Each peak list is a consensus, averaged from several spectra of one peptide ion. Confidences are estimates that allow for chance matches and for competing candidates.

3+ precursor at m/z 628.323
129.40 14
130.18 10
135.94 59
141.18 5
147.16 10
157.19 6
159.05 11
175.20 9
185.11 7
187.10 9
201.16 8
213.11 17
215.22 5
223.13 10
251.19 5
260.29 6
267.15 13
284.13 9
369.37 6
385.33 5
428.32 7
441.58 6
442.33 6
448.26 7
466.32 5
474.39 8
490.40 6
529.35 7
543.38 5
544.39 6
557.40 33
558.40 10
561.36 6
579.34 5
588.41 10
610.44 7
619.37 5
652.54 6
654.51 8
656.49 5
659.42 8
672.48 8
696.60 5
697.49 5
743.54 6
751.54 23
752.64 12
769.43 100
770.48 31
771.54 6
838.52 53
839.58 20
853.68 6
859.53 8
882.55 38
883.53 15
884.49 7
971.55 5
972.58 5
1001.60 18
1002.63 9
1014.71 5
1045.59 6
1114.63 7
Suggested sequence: DRGVEPDLYSYNTLIK
Match confidence: 0.99
Mods: none | Theoretical neutral mass: 1881.9472 Da | Share of listed intensity explained: 54% | Cleavages seen: 11 of 15 | Order not fixed by the main ion series: D1-V4, T13-L14
Assignments: {"y1": 147.16, "y2": 260.29, "b7^2": 385.33, "b4": 428.32, "y4": 474.39, "a5": 529.35, "b5": 557.40, "b5 13C": 558.40, "y5": 588.41, "b6": 654.51, "y6": 751.54, "y6 13C": 752.64, "b7": 769.43, "b7 13C": 770.48, "y7": 838.52, "y7 13C": 839.58, "b8": 882.55, "b8 13C": 883.53, "y8": 1001.60, "y8 13C": 1002.63, "b9": 1045.59}

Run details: Source organism: Zea mays. The experiment used HCD for fragmentation. The fragment scans are low resolution (about ±0.5 m/z).